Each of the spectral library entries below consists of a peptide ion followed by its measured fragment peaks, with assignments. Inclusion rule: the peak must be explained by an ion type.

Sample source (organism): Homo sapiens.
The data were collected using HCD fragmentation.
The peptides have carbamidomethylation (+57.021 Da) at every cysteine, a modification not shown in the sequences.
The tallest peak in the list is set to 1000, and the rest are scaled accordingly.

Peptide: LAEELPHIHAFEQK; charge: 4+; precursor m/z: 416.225
110.072 | 137 "imm. H" / 120.082 | 123 "imm. F" / 129.104 | 201 "y1-H2O" / 130.088 | 76 "y1-NH3" / 147.114 | 119 "y1"
157.135 | 296 "a2" / 173.094 | 536 "int AE-CO" / 185.130 | 145 "b2" / 201.089 | 396 "int AE" / 207.127 | 59 "int PH-CO"
223.157 | 64 "int HI-CO" / 231.099 | 76 "int EE-CO" / 235.121 | 413 "int PH" / 241.084 | 81 "int EE-H2O" / 251.152 | 75 "int HI"
257.163 | 107 "y2-H2O" / 258.146 | 176 "y2-NH3" / 259.094 | 141 "int EE" / 275.174 | 130 "y2" / 330.132 | 191 "int AEE"
348.206 | 91 "int LPH" / 369.532 | 123 "y9 3+" / 386.208 | 88 "y3-H2O" / 505.264 | 489 "y8 2+" / 544.790 | 54 "y9-H2O 2+"
545.283 | 115 "y9-NH3 2+" / 551.286 | 135 "y4" / 553.795 | 1000 "y9 2+" / 556.303 | 51 "b5" / 610.336 | 123 "y10 2+"
622.324 | 174 "y5" / 665.856 | 178 "y11-H2O 2+" / 674.860 | 146 "y11 2+" / 675.361 | 156 "y11 2+ iso1" / 730.370 | 73 "y12-H2O 2+"
739.380 | 56 "y12 2+" / 759.385 | 337 "y6" / 872.470 | 236 "y7" / 1106.582 | 84 "y9"
Chance of being right: 99%

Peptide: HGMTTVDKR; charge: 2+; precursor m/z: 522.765
110.072 | 411 "imm. H" / 158.092 | 14 "y1-NH3" / 167.093 | 43 "a2" / 175.119 | 224 "y1" / 195.088 | 313 "b2"
286.187 | 28 "y2-NH3" / 303.214 | 1000 "y2" / 308.117 | 124 "b3-H2O" / 326.128 | 92 "b3" / 409.164 | 35 "b4-H2O"
418.239 | 14 "y3" / 427.175 | 24 "b4" / 454.237 | 38 "y8 2+" / 510.212 | 19 "b5-H2O" / 513.760 | 131 "p-H2O 2+"
514.256 | 45 "p-NH3 2+" / 517.310 | 14 "y4" / 528.222 | 16 "b5" / 609.284 | 28 "b6-H2O" / 618.359 | 46 "y5"
627.291 | 29 "b6" / 719.404 | 170 "y6" / 724.306 | 104 "b7-H2O" / 742.318 | 434 "b7" / 832.438 | 14 "y7-H2O"
850.443 | 225 "y7" / 870.413 | 29 "b8" / 889.452 | 24 "y8-H2O" / 890.447 | 31 "y8-NH3" / 907.465 | 510 "y8"
Chance of being right: 99%

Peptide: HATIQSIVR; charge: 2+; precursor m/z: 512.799
110.071 | 582 "imm. H" / 158.091 | 10 "y1-NH3" / 175.119 | 114 "y1" / 181.108 | 311 "a2" / 201.123 | 13 "int SI"
209.103 | 918 "b2" / 257.160 | 32 "y2-NH3" / 274.187 | 21 "y2" / 292.140 | 12 "b3-H2O" / 310.151 | 79 "b3"
343.196 | 13 "int TIQ" / 387.269 | 13 "y3" / 405.225 | 29 "b4-H2O" / 423.235 | 23 "b4" / 435.263 | 11 "y8-H2O 2+"
474.303 | 69 "y4" / 503.793 | 399 "p-H2O 2+" / 551.294 | 19 "b5" / 585.336 | 21 "y5-NH3" / 602.363 | 122 "y5"
620.314 | 20 "b6-H2O" / 638.328 | 23 "b6" / 715.445 | 206 "y6" / 733.393 | 27 "b7-H2O" / 751.412 | 13 "b7"
798.480 | 133 "y7-H2O" / 816.492 | 1000 "y7" / 850.470 | 12 "b8" / 869.526 | 56 "y8-H2O" / 887.529 | 646 "y8"
Chance of being right: 99%